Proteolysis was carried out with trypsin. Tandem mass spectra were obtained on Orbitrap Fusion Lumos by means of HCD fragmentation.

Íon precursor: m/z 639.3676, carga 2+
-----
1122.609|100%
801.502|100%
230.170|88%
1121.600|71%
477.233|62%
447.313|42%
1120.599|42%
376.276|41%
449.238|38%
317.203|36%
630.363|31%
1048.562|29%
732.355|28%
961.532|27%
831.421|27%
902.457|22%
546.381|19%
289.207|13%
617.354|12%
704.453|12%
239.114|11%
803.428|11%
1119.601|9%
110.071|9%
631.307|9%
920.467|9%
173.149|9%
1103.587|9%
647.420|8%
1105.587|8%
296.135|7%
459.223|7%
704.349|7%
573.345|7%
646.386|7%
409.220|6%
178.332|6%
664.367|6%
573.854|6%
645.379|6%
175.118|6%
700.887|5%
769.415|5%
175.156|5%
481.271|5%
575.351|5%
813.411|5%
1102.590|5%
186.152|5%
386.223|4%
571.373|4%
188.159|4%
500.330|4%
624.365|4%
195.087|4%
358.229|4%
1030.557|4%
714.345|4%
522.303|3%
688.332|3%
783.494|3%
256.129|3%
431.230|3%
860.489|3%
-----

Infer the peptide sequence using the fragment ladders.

Taking the precursor at m/z 639.3676 with its charge of 2+, we get a neutral mass of 1276.721 Da.

Series: y; read from: C-terminus; start: water plus a proton (19.018):
y1 376.276: +357.258 = K(+229.16)
y2 447.313: +71.037 = A
y3 546.381: +99.068 = V
y5 704.453: +158.072 = a gap consistent with A + S, or G + T
y6 801.502: +97.049 = P
y7 961.532: +160.030 = C(+57.02)
Last y -> MH+ (whole peptide): 316.20 = S with the terminal +229.16

b series, read from the N-terminus, beginning at a proton (1.007):
b1 317.203: +316.196 = S with the terminal +229.16
b2 477.233: +160.030 = C(+57.02)
b4 631.307: +154.074 = a gap consistent with G + P
b5 732.355: +101.048 = T
b6 831.421: +99.066 = V
b7 902.457: +71.036 = A
Whole peptide (MH+, less water) minus the last b ion: 357.26 = K(+229.16)

Across the two ladders, b 631.307 to the complement of y 704.453: 57.02 = G

The matched sequence, (+229.16)-SC(+57.02)PGTVAK(+229.16), has a theoretical mass of 1276.722 Da.

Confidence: almost certain, 99%
Fragment ions: 230.170 intact tag, 256.129 PGT internal, 289.207 a1, 317.203 b1, 376.276 y1, 447.313 y2, 449.238 a2, 459.223 b2-H2O, 477.233 b2, 481.271 y7²⁺, 546.381 y3, 630.363 parent-H2O²⁺, 631.307 b4, 704.453 y5, 714.345 b5-H2O, 732.355 b5, 783.494 y6-H2O, 801.502 y6, 803.428 a6, 813.411 b6-H2O, 831.421 b6, 902.457 b7, 961.532 y7